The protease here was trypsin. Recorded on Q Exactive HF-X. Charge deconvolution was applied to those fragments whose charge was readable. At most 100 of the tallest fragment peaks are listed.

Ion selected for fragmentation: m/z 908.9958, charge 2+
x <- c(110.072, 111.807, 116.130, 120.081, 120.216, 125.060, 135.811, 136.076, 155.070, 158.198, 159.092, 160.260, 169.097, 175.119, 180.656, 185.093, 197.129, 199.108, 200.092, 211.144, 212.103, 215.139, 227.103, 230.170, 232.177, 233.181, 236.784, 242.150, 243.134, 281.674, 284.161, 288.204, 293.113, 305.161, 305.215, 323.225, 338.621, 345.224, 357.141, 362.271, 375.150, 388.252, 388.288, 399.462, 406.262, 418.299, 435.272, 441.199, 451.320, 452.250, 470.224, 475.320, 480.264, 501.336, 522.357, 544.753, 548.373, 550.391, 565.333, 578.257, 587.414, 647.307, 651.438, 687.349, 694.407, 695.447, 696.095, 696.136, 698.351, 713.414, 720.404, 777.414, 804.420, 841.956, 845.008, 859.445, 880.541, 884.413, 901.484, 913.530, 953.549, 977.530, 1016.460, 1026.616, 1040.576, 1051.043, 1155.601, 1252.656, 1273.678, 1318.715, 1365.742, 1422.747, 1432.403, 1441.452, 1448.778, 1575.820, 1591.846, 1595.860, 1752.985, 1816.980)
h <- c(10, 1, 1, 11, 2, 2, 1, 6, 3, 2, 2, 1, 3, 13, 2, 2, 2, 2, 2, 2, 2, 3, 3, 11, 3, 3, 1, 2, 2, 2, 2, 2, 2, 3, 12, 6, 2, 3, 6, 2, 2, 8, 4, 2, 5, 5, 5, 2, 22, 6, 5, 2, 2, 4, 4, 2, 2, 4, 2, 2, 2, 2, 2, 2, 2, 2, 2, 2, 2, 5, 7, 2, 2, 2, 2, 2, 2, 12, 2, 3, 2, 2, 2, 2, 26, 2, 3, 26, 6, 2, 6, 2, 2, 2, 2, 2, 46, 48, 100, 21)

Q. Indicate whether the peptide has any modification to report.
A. Yes. To be listed: a TMTpro tag on the N-terminus and oxidation on M1.

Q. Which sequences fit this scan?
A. (tmtpro)-M(ox)LPDSLLYEIFR
P(correct): 0.99
Runners-up: nothing close

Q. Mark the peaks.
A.
175.119 y1+
435.272 y3+
953.549 y7+
1040.576 y8+
1155.601 y9+
1252.656 y10+
1365.742 y11+
452.250 b1+
565.333 b2+
777.414 b4+
977.530 b6+
305.161 y2-NH3+
501.336 b2-CH4SO+
713.414 b4-CH4SO+
913.530 b6-CH4SO+
1026.616 b7-CH4SO+
1318.715 b9-CH4SO+
1816.980 p+
120.081 immonium F
136.076 immonium Y
305.215 whole tag

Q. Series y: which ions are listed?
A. y1, y3, y7, y8, y9, y10 and y11.

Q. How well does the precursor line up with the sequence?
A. With a calculated m/z of 908.9956, the error comes to +0.3 ppm.

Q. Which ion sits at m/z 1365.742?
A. m/z 1365.742 is due to y11+, that is, the last 11 residues (LPDSLLYEIFR), charge 1+.